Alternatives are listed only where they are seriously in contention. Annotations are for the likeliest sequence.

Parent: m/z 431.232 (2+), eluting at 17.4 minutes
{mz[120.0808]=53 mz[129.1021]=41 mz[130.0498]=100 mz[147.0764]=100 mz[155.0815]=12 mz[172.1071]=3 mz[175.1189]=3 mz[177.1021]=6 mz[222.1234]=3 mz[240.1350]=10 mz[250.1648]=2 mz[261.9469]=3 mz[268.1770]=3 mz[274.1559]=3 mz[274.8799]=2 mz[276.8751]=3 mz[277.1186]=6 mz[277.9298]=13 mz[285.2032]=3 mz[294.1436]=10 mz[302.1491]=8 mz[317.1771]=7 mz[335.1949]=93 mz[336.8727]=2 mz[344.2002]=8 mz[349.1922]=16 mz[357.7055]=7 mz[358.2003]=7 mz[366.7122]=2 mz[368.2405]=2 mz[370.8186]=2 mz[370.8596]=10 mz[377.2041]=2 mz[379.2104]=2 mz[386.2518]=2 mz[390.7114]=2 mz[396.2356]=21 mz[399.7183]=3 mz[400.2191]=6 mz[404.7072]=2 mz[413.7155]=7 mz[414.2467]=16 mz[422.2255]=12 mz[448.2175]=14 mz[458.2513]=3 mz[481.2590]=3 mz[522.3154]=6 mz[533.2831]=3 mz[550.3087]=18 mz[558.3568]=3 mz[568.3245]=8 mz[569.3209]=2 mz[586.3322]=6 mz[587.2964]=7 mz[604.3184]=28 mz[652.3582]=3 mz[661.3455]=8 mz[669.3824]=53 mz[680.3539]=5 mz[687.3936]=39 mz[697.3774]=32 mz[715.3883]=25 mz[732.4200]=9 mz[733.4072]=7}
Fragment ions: 120.08 immonium F, 130.05 y1-17, 147.08 y1, 155.08 internal PG, 240.14 b2-18, 277.12 y2-17, 285.20 internal KR, 294.14 y2, 302.15 internal PGF, 349.19 b6-18^2, 358.20 b6^2, 366.71 y6^2, 386.25 a3, 396.24 b3-18, 414.25 b3, 422.23 precursor-18^2, 448.22 y4, 458.25 internal RPGF, 550.31 b5-18, 568.32 b5, 587.30 y5-17, 604.32 y5, 687.39 a6, 697.38 b6-18, 715.39 b6, 732.42 y6
Top hit: EKRPGFQ
Reliability: good, 95%
Close rivals: none close
Bonds covered: 5 of 6; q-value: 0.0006; Precursor neutral mass: 860.449 Da; Order not shown by the fragments: P4-G5

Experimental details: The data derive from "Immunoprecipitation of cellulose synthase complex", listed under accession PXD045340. The specimen is from Arabidopsis thaliana. Sample details: material: seedlings; genotype: expressing LTi6b-GFP; treatment: control bait LTi6b-GFP; time: 10 days old; extract: GFP-Trap immunoprecipitation, on-bead trypsin digest. Proteolysis was carried out with trypsin. For these measurements the instrument was Q Exactive and fragmentation was done by HCD.